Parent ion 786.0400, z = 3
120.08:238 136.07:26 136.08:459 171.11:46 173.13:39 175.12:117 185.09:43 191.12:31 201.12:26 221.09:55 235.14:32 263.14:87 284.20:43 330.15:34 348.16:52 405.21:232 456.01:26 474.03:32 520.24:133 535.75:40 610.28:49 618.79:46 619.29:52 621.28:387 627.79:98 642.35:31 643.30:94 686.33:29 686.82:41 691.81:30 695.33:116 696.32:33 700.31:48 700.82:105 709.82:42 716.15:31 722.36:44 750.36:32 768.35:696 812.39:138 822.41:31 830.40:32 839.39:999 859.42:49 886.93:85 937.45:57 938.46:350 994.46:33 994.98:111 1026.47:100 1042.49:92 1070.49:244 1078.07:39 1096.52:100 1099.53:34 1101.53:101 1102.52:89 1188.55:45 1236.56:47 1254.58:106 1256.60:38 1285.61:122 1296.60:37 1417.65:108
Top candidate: LANDQGNRTTPSYVAFTDTER (prob. 45%); IANDQGNRTTPSYVAFTDTER (prob. 45%)
Labelled peaks under the best match:
imm. F 120.08
imm. Y 136.08
VA internal 171.11
y1 175.12
PS internal 185.09
YV-CO internal 235.14
YV internal 263.14
PSY-H2O internal 330.15
PSY internal 348.16
y3 405.21
y4 520.24
y5 621.28
y11^2+ 643.30
b14-H2O^2+ 750.36
y6 768.35
y14^2+ 822.41
y7 839.39
b16-H2O^2+ 859.42
y8 938.46
y9 1101.53
y10 1188.55
y11 1285.61

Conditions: organism=Homo sapiens. Fragmentation: HCD.